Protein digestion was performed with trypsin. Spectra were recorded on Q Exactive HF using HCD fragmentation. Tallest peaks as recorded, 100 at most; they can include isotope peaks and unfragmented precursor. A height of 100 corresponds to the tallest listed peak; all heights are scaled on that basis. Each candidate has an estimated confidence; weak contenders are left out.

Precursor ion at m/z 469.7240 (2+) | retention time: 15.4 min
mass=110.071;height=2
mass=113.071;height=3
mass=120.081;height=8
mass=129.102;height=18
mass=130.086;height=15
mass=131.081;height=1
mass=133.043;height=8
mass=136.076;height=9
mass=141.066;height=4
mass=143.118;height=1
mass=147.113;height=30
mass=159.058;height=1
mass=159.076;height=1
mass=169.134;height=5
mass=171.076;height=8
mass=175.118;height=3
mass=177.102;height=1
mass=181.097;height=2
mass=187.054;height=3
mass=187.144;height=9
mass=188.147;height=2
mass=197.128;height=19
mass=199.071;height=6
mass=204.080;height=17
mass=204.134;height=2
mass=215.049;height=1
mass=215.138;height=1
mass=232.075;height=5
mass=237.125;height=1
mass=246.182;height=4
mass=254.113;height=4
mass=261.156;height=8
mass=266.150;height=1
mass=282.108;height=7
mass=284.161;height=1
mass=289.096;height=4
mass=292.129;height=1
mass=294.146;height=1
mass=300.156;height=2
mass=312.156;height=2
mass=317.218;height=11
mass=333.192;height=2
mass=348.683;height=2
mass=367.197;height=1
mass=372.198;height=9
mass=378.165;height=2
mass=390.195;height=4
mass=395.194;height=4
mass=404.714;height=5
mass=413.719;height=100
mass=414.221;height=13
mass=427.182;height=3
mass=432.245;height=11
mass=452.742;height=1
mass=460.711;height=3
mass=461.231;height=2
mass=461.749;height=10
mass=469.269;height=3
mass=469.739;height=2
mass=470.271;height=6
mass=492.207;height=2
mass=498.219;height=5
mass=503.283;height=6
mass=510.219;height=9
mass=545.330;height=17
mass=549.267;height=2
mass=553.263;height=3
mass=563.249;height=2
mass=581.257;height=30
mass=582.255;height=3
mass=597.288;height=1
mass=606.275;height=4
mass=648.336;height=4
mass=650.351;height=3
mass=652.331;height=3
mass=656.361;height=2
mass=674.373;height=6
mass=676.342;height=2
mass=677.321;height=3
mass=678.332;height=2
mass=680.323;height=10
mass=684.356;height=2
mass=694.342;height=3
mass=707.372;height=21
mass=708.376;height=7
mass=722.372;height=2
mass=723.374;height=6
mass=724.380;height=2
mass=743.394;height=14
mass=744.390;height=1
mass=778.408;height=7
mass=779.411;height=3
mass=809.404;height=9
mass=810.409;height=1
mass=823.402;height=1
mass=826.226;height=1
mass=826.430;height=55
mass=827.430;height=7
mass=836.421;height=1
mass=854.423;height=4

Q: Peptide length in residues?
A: 9 residues long.

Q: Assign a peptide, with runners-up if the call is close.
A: {"C[+57.0215]AGFLEGGK": "99%"}

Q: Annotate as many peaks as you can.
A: y1 (147.11), y2 (204.13), y3 (261.16), y4 (390.20), y5 (503.28), y6 (650.35), y7 (707.37), y8 (778.41), b2 (232.08), b3 (289.10), y1-H2O (129.10), y1-NH3 (130.09), a1 (133.04), a2 (204.08), LEG internal (300.16), imm F (120.08), y7 13C (708.38), y8 13C (779.41)

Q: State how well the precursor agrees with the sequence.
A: That is an error of +0.7 ppm, since the calculated m/z is 469.7237.